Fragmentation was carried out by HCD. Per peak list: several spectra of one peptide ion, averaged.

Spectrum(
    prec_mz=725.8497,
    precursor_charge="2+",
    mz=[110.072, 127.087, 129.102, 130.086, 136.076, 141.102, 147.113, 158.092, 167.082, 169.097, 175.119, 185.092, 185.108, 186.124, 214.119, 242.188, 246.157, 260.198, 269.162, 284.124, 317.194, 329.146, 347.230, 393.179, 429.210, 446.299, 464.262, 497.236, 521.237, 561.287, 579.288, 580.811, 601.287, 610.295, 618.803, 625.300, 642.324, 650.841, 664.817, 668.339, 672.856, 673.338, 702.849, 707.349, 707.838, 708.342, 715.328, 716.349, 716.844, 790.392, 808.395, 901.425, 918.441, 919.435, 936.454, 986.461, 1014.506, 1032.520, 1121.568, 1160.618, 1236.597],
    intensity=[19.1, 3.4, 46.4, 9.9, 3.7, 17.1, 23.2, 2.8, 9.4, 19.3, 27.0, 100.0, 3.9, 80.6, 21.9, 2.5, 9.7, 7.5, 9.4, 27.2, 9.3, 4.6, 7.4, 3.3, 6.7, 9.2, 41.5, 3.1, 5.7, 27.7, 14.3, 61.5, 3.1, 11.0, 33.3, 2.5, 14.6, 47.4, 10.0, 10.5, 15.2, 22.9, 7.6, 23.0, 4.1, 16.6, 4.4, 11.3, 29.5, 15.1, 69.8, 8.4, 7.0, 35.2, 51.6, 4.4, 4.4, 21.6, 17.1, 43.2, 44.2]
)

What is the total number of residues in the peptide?
It contains 12 residues.

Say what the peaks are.
158.092 y1-17 | 175.119 y1 | 186.124 a2 | 214.119 b2 | 246.157 y2 | 317.194 y3 | 329.146 b3 | 464.262 y4 | 497.236 b4-18 | 579.288 y5 | 610.295 y10-18^2+ | 625.300 b5-18 | 707.349 y6 | 708.342 y6 isotope | 716.844 precursor-18^2+ | 790.392 y7-18 | 808.395 y7 | 918.441 y8-18 | 919.435 y8-17 | 936.454 y8

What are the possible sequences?
NVDK(cm)QTQDFAAR
Certainty: 0.99

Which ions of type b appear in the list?
b2 and b3.

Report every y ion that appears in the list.
y1, y2, y3, y4, y5, y6, y7 and y8.

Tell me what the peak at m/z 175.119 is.
The peak at m/z 175.119 comes from y1, that is, the last residue (R), charge 1+.